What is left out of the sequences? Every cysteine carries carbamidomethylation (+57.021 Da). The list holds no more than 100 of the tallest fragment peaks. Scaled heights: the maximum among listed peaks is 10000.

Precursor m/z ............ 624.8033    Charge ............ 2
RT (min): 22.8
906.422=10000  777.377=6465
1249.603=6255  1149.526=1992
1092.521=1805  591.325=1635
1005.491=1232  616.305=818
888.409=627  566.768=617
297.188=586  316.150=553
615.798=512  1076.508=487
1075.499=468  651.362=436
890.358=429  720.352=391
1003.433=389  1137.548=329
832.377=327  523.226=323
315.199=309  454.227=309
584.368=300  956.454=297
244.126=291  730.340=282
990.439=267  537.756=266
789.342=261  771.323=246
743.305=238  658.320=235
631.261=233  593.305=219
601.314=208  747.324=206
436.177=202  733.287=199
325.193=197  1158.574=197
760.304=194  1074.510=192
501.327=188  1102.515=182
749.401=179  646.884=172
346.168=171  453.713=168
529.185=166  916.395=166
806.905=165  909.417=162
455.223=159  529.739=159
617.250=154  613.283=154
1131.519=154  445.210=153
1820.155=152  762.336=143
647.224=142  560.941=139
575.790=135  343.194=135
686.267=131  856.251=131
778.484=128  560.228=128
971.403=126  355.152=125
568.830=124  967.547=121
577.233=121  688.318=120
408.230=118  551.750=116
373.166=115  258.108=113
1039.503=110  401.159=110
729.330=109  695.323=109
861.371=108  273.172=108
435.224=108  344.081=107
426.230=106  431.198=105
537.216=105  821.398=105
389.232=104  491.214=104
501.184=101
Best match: VGSVEGEMAELK
Posterior probability: 99%
Modifications: none
Chemical formula: C52H89N13O20S
Monoisotopic mass: 1247.6068 Da
Precursor error: -11.8 ppm
Intensity explained: 63%
Taxon: Periconia digitata
Observed mass: 1247.592 Da
Order not shown by the fragments: E10-L11
Fragment matches:
244.126: b3
315.199: a4
316.150: int(SVE)
325.193: b4-H2O
343.194: b4
389.232: y3
445.210: y8-NH3 2+
453.713: y8 2+
454.227: b5-H2O
537.756: y10-H2O 2+
566.768: y11-NH3 2+
591.325: y5
615.798: prec-H2O 2+
616.305: prec-NH3 2+
720.352: y6
771.323: b8-H2O
777.377: y7
789.342: b8
888.409: y8-H2O
906.422: y8
971.403: b10-H2O
1005.491: y9
1074.510: y10-H2O
1075.499: y10-NH3
1076.508: y10-NH3 M+1
1092.521: y10
1102.515: b11
1131.519: y11-H2O
1149.526: y11

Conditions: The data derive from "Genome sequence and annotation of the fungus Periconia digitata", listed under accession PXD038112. This one is from Periconia digitata. Conditions of this sample: strain: Y3 (CNCM I-4278); material: mycelium. The enzyme used for digestion was trypsin. Instrument for these spectra: timsTOF Pro.